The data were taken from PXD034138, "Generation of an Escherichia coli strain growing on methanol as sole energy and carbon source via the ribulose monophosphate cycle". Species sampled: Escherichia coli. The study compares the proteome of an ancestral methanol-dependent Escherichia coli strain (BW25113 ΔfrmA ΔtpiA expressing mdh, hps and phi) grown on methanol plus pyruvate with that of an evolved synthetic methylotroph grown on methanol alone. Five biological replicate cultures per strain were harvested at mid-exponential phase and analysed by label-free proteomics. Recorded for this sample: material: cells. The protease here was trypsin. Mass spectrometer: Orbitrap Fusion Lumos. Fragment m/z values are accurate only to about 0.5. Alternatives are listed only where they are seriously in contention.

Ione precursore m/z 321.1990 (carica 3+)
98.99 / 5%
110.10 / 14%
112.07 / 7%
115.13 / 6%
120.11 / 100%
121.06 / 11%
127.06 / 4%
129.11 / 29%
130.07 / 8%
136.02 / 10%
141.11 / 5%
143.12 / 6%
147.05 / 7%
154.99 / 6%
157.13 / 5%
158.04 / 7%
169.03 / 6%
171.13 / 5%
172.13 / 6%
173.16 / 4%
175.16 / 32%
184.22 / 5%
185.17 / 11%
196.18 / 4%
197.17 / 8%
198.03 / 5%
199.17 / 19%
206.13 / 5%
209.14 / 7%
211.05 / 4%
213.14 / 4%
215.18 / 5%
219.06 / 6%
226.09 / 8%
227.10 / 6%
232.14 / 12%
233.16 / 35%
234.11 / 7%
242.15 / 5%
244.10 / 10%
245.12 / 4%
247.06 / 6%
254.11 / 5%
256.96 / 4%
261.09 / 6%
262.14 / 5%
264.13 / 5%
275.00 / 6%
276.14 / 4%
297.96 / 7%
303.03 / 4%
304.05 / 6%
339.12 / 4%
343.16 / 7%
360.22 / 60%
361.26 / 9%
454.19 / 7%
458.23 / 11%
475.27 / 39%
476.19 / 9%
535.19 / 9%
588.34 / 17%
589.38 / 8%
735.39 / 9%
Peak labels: y1 +R (175.16) | y2 +G (232.14) | y3 +K (360.22) | y4 +D (475.27) | y5 +I (588.34) | y5+++ (197.17) | y6 +F (735.39) | b4++ (244.10) | y1-H2O (157.13) | y1-NH3 (158.04) | y3-NH3 (343.16) | y4-NH3 (458.23) | b2-H2O (209.14) | a2 (199.17) | immonium F (120.11) | y3 iso1 (361.26) | y4 iso1 (476.19) | y5 iso1 (589.38)
Best candidate: LIFIDKGR
Confidence in the match: very strong
Close rivals: none
Chemical formula: C45H76N12O11
Mass error: -0.5 ppm
Backbone bonds with an ion: 6 of 7
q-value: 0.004
Protein's organism: Escherichia coli
Precursor neutral mass: 960.575 Da
Order not shown by the fragments: none